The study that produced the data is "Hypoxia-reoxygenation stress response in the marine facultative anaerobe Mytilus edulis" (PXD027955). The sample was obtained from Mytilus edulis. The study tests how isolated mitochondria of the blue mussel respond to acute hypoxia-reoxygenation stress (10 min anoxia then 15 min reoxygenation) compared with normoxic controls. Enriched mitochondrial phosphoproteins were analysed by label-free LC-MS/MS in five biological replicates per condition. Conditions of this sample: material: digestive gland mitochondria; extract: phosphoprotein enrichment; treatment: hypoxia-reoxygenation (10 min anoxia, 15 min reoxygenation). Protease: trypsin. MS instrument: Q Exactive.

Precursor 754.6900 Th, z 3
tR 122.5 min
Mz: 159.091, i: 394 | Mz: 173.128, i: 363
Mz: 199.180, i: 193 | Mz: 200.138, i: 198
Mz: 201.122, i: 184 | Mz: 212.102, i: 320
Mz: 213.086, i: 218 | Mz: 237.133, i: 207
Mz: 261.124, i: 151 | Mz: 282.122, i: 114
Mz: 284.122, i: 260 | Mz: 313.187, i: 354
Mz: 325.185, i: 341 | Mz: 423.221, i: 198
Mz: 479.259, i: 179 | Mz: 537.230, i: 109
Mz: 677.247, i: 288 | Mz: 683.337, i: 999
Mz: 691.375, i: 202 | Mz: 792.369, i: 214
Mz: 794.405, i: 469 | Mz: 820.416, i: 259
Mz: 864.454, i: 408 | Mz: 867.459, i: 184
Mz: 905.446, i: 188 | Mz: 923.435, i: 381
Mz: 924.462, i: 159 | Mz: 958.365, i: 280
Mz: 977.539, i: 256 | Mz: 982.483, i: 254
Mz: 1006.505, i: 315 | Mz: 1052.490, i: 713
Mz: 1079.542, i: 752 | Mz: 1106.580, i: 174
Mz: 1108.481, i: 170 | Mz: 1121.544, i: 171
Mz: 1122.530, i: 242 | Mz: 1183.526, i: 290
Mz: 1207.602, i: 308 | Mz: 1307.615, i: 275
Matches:
- HVLESIDEEMPDALPYFEK	near certain
PTMs: none
Chemical formula: C102H152N22O34S
Mass error: -3.5 ppm
Share of listed intensity explained: 52%
Protein: non-specific serine/threonine protein kinase (MEDL_25752, A0A8S3S4F5)
Position in protein: 427-445
Species: Mytilus edulis
Fragment ions: 173.128 internal SI-CO, 201.122 internal SI, 213.086 internal PD, 237.133 b2+, 261.124 internal PY, 284.122 internal PDA, 423.221 y3+, 479.259 b4+, 537.230 internal PYFE, 683.337 y5+, 794.405 b7+, 867.459 y7+, 905.446 b8-H2O+, 923.435 b8+, 982.483 y8+, 1052.490 b9+, 1079.542 y9+, 1183.526 b10+